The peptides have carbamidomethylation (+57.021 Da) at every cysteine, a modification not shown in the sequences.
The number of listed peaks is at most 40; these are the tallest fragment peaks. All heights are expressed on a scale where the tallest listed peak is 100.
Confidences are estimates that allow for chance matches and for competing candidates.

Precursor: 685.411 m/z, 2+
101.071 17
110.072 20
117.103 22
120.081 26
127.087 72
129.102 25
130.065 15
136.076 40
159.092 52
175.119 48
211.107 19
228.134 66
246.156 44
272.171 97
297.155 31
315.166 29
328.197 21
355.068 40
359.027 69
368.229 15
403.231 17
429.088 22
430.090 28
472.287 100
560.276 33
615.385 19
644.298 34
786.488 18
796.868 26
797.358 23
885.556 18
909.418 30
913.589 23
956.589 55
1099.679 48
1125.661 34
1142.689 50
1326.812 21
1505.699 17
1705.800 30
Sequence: VQSVAVK[Carbamyl]LVVER
ID confidence: 90%
Modifications: carbamylation on K7
Molecular formula: C60H108N18O18
Backbone bonds with an ion: 8 of 11
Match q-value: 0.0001
Labelled peaks:
101.071 17 imm Q
110.072 20 ?
117.103 22 ?
120.081 26 ?
127.087 72 ?
129.102 25 ?
130.065 15 ?
136.076 40 ?
159.092 52 ?
175.119 48 y1
211.107 19 b2-NH3
228.134 66 b2
246.156 44 ?
272.171 97 ?
297.155 31 b3-H2O
315.166 29 b3
328.197 21 ?
355.068 40 ?
359.027 69 ?
368.229 15 ?
403.231 17 y3
429.088 22 ?
430.090 28 ?
472.287 100 ?
560.276 33 ?
615.385 19 y5
644.298 34 ?
786.488 18 y6
796.868 26 ?
797.358 23 ?
885.556 18 y7
909.418 30 ?
913.589 23 ?
956.589 55 y8
1099.679 48 ?
1125.661 34 y10-NH3
1142.689 50 y10
1326.812 21 ?
1505.699 17 ?
1705.800 30 ?

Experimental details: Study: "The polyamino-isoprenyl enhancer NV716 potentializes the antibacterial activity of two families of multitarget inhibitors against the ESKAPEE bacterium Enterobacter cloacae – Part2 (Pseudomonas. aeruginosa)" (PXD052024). Taxonomy: Pseudomonas aeruginosa BWHPSA046. The sample: strain: PAO1; material: total cell lysate; extract: streptavidin enrichment of desthiobiotin-clicked proteins. For digestion, trypsin was used. The mass spectrometer was Q Exactive Plus. The peak lists were processed by MaxQuant, which moves fragments of known charge to their 1+ m/z.